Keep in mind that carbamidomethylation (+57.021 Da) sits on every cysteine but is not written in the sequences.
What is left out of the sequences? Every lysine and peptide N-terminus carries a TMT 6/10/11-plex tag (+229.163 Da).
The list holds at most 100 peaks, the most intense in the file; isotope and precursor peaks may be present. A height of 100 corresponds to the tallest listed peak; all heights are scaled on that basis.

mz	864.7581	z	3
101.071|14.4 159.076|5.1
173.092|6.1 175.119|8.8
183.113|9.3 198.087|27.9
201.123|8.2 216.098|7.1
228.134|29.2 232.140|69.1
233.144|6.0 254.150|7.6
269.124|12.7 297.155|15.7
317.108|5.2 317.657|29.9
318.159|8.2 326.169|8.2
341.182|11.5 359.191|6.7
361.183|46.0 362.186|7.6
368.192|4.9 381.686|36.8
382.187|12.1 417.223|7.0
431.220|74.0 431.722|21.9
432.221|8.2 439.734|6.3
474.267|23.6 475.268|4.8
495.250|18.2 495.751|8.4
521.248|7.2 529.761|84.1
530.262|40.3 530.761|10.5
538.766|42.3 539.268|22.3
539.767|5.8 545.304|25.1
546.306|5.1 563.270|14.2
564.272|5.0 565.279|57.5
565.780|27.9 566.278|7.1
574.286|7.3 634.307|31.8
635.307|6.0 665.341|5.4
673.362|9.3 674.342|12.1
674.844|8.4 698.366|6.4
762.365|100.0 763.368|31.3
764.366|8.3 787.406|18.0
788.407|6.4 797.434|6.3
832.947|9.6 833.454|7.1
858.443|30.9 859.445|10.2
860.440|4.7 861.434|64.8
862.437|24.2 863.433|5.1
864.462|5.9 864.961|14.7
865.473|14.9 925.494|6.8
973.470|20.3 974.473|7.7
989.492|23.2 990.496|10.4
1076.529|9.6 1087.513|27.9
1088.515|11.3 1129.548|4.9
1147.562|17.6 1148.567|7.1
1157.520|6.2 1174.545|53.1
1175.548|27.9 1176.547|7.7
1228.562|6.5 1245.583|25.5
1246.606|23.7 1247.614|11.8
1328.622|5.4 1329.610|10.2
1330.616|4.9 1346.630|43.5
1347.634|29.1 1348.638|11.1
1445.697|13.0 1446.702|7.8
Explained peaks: y(1) +R at 175.119; y(2) +G at 232.140; y(3) +E at 361.183; y(4) +L at 474.267; y(5) +A at 545.304; y(6) +Q at 673.362; y(7) +N at 787.406; y(8) +A at 858.443; y(9) +D at 973.470; y(10) +N at 1087.513; y(11) +S at 1174.545; y(12) +A at 1245.583; y(13) +T at 1346.630; y(14) +V at 1445.697; b(3) +DM[Oxidation]A at 563.270; b(4) +A at 634.307; b(5) +Q at 762.365; b(6) +V at 861.434; b(7) +Q at 989.492; b(8) +S at 1076.529; b(9) +A at 1147.562; y(11)-NH3 at 1157.520; y(12)-NH3 at 1228.562; y(13)-H2O at 1328.622; y(13)-NH3 at 1329.610; b(5)-CH4SO at 698.366; b(6)-CH4SO at 797.434; b(7)-CH4SO at 925.494; b(9)-H2O at 1129.548; internal-SA at 159.076; internal-TA at 173.092; internal-VT-H2O at 183.113; internal-QS-H2O at 198.087; internal-VT at 201.123; internal-QS at 216.098; internal-QV at 228.134; internal-SND at 317.108; internal-SAVT at 359.191; imm(Q) at 101.071; y(2) iso1 at 233.144; y(3) iso1 at 362.186; y(4) iso1 at 475.268; y(5) iso1 at 546.306; b(3) iso1 at 564.272; b(4) iso1 at 635.307; b(5) iso1 at 763.368; b(5) iso2 at 764.366; y(7) iso1 at 788.407; y(8) iso1 at 859.445; b(6) iso1 at 862.437; b(6) iso2 at 863.433; y(9) iso1 at 974.473; b(7) iso1 at 990.496; y(10) iso1 at 1088.515; b(9) iso1 at 1148.567; y(11) iso1 at 1175.548; y(11) iso2 at 1176.547; y(13)-NH3 iso1 at 1330.616; y(13) iso1 at 1347.634; y(13) iso2 at 1348.638; y(14) iso1 at 1446.702
Sequence: DM[Oxidation]AAQVQSAVTASNDANQALEGR - 0.99
Modifications: oxidation on M2 | Molecular formula: C101[13C]4H175N32[15N]O41S | Monoisotopic mass: 2591.2448 Da | Explained intensity: 60% | Bond coverage: 20 of 22 | Protein match: Uncharacterized protein (DQK91_13255, A0A6P1ZG23) | Location: 65-87 | Protein's organism: Oceanidesulfovibrio marinus

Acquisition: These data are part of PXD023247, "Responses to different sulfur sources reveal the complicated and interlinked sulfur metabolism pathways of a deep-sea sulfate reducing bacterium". organism=Oceanidesulfovibrio marinus. Sample conditions: run type: fraction series; strain: CS1; material: cells. enzyme=trypsin. Instrument: Q Exactive Plus (fragmentation by HCD).